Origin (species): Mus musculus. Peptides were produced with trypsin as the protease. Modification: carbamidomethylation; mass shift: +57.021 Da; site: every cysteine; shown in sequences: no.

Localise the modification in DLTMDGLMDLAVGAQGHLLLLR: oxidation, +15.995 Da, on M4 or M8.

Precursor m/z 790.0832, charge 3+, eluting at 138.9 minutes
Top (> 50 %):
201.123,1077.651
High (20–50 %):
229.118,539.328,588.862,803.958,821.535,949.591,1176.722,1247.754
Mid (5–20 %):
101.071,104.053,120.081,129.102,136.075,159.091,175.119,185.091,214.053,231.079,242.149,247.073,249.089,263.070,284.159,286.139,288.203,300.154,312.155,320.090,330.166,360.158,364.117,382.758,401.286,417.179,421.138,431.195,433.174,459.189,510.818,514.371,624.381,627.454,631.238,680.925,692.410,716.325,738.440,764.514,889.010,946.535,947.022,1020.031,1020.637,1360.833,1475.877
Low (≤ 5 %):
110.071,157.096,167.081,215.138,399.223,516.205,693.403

y15++ at 803.958 and y17++ at 889.010 can be matched with the modification on M4, but not with it on M8. M4 carries the modification: DLTM(+15.99)DGLMDLAVGAQGHLLLLR.

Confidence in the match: 99%
Explained peaks:
175.119 y1
288.203 y2
401.286 y3
514.371 y4
627.454 y5
764.514 y6
382.758 y6++
821.535 y7
949.591 y8
1020.637 y9
510.818 y9++
1077.651 y10
539.328 y10++
1176.722 y11
588.862 y11++
1247.754 y12
624.381 y12++
1360.833 y13
680.925 y13++
1475.877 y14
738.440 y14++
803.958 y15++
889.010 y17++
1020.031 y19++
229.118 b2
330.166 b3
312.155 b3-H2O
459.189 b4-H2O
631.238 b6-H2O
201.123 a2
129.102 internal VG-CO
157.096 internal VG
215.138 internal LT
231.079 internal TM(+15.99)-H2O
247.073 internal MD
249.089 internal TM(+15.99)
263.070 internal M(+15.99)D
286.139 internal DGL
300.154 internal DLA
320.090 internal M(+15.99)DG
360.158 internal LMD
364.117 internal TM(+15.99)D
399.223 internal DLAV
417.179 internal DGLM
421.138 internal TM(+15.99)DG
431.195 internal MDLA
433.174 internal M(+15.99)DGL
101.071 immonium Q
104.053 immonium M
110.071 immonium H